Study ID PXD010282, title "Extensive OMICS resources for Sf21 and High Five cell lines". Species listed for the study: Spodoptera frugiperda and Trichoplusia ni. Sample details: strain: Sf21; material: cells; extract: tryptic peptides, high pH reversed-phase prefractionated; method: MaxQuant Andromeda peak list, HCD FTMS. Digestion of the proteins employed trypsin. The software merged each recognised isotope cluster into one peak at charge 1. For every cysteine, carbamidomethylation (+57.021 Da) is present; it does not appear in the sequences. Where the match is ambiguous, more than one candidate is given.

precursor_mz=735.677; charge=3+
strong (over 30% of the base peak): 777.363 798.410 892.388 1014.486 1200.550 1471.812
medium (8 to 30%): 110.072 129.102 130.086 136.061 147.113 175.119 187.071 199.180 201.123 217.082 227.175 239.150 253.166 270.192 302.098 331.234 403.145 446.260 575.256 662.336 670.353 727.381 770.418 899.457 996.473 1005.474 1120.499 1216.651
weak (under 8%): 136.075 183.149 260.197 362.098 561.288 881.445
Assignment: IRPSSEGATDADLDN[Deamidated]TDDAIK
Probability: 99%
PTMs: deamidation on N15 | Elemental formula: C89H145N25O40 | Intensity explained: 68% | Cleavages seen: 15 of 20 | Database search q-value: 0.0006 | Residues whose order the peaks leave open: I1-R2, P3-E6, G7-A8
Identified fragments: 147.113 is y1+ +K; 260.197 is y2+ +I; 331.234 is y3+ +A; 446.260 is y4+ +D; 561.288 is y5+ +D; 662.336 is y6+ +T; 777.363 is y7+ +N[Deamidated]; 892.388 is y8+ +D; 1005.474 is y9+ +L; 1120.499 is y10+ +D; 270.192 is b2+ +IR; 670.353 is b6+; 798.410 is b8+ +GA; 899.457 is b9+ +T; 1014.486 is b10+ +D; 1200.550 is b12+ +AD; 129.102 is y1-H2O+; 130.086 is y1-NH3+; 253.166 is b2-NH3+; 175.119 is b3-H2O++; 881.445 is b9-H2O+; 996.473 is b10-H2O+; 770.418 is a8+; 187.071 is internal EG; 217.082 is internal SE; 302.098 is internal DAD; 403.145 is internal TDAD